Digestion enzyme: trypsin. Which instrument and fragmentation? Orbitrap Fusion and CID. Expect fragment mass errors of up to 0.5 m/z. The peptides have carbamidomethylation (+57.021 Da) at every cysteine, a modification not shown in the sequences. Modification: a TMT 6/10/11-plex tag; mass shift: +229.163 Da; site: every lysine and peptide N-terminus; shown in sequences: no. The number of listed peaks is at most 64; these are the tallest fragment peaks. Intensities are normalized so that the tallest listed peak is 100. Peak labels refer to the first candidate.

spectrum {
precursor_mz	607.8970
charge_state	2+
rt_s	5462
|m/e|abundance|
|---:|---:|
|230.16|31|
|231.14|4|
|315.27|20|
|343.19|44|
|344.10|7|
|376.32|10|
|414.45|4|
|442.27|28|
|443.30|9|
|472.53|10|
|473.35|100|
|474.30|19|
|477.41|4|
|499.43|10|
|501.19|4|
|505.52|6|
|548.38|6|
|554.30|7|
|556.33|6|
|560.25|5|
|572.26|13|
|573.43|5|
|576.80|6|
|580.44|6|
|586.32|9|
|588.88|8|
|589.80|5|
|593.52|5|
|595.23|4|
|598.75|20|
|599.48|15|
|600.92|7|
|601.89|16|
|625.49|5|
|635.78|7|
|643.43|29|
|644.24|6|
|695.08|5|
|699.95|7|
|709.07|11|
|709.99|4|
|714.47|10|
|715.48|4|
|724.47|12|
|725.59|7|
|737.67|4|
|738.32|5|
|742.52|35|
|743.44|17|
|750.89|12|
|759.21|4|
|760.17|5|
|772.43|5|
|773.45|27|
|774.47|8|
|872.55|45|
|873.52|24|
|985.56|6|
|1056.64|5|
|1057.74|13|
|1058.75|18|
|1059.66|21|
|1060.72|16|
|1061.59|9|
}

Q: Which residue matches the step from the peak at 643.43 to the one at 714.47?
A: The spacing of 71.04 matches alanine (A), whose residue mass is 71.04.

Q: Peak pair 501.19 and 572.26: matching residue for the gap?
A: The gap is 71.07, which matches alanine (A), residue mass 71.04.

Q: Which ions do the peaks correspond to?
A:
y1: 376.32
y3: 586.32
y4: 643.43
y5: 714.47
y7: 872.55
b1: 343.19
b3: 501.19
b4: 572.26
b6: 742.52
b4-H2O: 554.30
b6-H2O: 724.47
a1: 315.27
y2 or a3: 473.35
prec-H2O 2+: 598.75
b4 isotope: 573.43
y4 isotope: 644.24
y5 isotope: 715.48
b6-H2O isotope: 725.59
b6 isotope: 743.44
y7 isotope: 873.52

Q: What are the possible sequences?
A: LASAGLPK (99%)

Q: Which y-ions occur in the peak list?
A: y1, y3, y4, y5 and y7.

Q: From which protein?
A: Peroxisome assembly protein 12 (PEX12, O00623), residues 103 to 110.

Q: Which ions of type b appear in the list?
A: b1, b3, b4 and b6.